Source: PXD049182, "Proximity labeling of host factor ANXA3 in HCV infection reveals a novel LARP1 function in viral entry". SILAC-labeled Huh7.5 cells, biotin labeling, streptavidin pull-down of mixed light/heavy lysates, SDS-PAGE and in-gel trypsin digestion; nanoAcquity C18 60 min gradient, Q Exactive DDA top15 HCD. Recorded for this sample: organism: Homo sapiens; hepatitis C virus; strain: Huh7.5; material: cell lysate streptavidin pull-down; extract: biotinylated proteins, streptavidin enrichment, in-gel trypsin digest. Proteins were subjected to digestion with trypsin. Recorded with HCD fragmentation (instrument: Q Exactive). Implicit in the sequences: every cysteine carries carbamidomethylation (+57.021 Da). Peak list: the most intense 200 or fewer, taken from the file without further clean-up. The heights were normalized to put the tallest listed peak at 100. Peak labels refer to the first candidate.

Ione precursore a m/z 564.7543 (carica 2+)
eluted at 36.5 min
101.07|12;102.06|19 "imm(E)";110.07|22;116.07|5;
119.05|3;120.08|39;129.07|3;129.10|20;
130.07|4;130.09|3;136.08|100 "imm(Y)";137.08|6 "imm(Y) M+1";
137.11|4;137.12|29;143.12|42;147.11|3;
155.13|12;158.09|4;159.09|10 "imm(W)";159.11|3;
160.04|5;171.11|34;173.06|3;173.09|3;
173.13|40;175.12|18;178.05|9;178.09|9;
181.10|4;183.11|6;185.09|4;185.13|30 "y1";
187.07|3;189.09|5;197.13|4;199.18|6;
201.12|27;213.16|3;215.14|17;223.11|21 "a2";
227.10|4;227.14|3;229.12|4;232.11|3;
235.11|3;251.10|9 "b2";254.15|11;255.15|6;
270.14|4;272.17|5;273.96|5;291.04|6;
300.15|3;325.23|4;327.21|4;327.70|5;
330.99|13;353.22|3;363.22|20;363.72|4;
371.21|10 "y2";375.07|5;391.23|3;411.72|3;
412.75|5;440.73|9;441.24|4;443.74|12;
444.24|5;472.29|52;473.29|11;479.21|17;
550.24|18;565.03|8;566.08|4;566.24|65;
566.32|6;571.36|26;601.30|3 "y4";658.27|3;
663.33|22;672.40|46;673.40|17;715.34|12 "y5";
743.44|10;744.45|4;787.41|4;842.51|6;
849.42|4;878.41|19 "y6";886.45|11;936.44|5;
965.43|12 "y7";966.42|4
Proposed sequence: YSYNTEWR[Label:13C(6)15N(4)]
Reliability: 85%
Next best: nothing close
PTMs: a heavy SILAC label on R8
Molecular formula: C45[13C]6H67N9[15N]4O16
Calculated mass: 1127.4911 Da
Error: +2.6 ppm
Explained intensity: 22%
Backbone bonds with an ion: 6 of 7
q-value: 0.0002
Source protein: Transmembrane protein 43 (TMEM43, Q9BTV4)
Order not shown by the fragments: T5-E6